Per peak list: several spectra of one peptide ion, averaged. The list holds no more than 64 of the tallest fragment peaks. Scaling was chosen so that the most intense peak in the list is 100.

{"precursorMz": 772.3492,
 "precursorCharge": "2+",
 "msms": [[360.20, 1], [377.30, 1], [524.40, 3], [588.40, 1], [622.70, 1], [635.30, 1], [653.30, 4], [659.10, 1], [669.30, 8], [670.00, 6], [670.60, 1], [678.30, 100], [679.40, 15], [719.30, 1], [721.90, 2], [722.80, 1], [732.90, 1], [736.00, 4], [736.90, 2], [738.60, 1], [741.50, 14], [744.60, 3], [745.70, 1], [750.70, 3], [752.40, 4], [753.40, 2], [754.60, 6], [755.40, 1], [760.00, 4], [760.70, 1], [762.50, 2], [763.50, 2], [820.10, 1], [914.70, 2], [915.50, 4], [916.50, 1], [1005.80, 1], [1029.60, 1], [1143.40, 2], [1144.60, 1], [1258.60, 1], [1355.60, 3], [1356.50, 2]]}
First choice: TSPDNNYVEFTEK
Probability: 99%
Elemental formula: C67H98N16O26
Theoretical neutral mass: 1542.6838 Da
Explained intensity: 62%
Backbone bonds with an ion: 6 of 12
From protein: Serine palmitoyltransferase 1 (lcb1, O59682)
Position in protein: 70-82
Peak labels: y4 = 524.40 | y5 = 653.30 | y11-H2O++ = 669.30 | y11++ = 678.30 | y6 = 752.40 | y6 iso1 = 753.40 | p-H2O++ = 763.50 | y7 = 915.50 | y7 iso1 = 916.50 | y9 = 1143.40 | y9 iso1 = 1144.60 | y11 = 1355.60 | y11 iso1 = 1356.50

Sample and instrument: This sample is of Schizosaccharomyces pombe origin. For these spectra the fragmentation method was CID. Fragment tolerance: 0.5 m/z.